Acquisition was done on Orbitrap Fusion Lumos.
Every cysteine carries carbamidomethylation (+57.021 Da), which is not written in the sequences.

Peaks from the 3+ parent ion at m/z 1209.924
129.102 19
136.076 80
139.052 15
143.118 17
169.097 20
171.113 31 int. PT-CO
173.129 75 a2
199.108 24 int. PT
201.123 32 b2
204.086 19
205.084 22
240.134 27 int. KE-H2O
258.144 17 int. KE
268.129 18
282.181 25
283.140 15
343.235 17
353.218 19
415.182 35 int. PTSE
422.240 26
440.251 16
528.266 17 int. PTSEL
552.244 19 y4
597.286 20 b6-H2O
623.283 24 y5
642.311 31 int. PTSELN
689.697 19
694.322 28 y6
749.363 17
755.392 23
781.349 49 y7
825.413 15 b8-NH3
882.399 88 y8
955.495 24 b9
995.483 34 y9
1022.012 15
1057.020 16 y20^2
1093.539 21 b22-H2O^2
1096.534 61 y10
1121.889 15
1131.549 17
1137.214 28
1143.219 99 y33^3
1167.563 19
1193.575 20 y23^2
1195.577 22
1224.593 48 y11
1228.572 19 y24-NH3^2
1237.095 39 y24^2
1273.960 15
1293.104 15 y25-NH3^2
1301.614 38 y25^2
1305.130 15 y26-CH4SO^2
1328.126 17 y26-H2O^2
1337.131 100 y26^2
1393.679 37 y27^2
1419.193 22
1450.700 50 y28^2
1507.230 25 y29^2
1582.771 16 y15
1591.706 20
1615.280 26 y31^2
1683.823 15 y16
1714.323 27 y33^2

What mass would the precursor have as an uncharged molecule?
In daltons, 3626.750, from (m/z − 1.00728) × 3.

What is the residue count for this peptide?
Its length is 35 residues.

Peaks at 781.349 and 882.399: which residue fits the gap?
The difference is 101.050, which corresponds to threonine (T), residue mass 101.048.

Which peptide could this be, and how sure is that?
SLPTSELNLAESSDAATKETGTSLQTLTSAATM[Oxidation]ER
Conf.: 99%